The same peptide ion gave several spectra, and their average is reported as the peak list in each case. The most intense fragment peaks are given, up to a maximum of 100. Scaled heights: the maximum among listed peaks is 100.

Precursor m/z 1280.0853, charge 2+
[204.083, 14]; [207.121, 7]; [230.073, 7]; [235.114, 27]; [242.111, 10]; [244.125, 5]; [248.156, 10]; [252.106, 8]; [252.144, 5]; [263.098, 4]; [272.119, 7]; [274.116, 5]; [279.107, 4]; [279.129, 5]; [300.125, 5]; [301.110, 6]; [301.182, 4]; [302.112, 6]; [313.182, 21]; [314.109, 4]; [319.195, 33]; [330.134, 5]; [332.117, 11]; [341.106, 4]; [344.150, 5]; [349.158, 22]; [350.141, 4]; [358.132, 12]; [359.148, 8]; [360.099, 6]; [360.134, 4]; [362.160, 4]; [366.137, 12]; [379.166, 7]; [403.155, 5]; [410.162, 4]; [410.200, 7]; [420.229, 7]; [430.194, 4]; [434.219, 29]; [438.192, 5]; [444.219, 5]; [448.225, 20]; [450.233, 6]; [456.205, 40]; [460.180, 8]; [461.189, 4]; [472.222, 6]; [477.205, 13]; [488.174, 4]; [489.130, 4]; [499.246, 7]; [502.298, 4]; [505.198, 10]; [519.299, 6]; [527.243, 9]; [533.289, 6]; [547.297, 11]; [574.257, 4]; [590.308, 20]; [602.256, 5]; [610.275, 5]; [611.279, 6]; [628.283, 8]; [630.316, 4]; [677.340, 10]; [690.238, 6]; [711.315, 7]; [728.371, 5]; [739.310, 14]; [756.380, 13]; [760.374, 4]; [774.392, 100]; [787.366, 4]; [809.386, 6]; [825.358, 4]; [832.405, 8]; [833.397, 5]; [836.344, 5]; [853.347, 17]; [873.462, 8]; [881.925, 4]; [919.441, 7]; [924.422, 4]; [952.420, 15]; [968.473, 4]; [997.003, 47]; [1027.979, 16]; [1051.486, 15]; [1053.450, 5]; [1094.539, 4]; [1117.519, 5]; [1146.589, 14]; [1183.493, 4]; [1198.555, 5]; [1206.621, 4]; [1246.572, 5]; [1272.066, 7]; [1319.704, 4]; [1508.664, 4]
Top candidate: NN[Deamidated]AGFPHNVVFDEDEVPSGVDATK
Confidence: 0.60
Alternatives: N[Deamidated]NAGFPHNVVFDEDEVPSGVDATK (0.40)
Localization is not certain.
Peak annotations for the first candidate: y_8+ 774.392, PSGVD internal 456.205, y_3+ 319.195, y_4+ 434.219, PHN internal 349.158, NVV internal 313.182, PHNV internal 448.225, y_6+ 590.308, b_8+ 853.347, y_19++ 1027.979, b_9+ 952.420, b_10+ 1051.486, b_7+ 739.310, a_5+ 477.205, y_8-H2O+ 756.380, b_4+ 358.132, PHNVV internal 547.297, b_5+ 505.198, PSG internal 242.111, y_2+ 248.156, y_7+ 677.340, PSGVDA internal 527.243, SGVD internal 359.148, y_9+ 873.462, GVD internal 272.119, a_7+ 711.315, b_2+ 230.073, b_3+ 301.110, y_5+ 533.289, DED internal 360.099, b_6+ 602.256, b_11+ 1198.555, a_4+ 330.134, y_12+ 1246.572, SGV internal 244.125, y_11+ 1117.519, y_3-H2O+ 301.182, a_8+ 825.358, b_5-NH3+ 488.174, a_9+ 924.422, y_14+ 1508.664, b_4-NH3+ 341.106, a_6+ 574.257

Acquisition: The sample was obtained from Zea mays. For these spectra the fragmentation method was CID.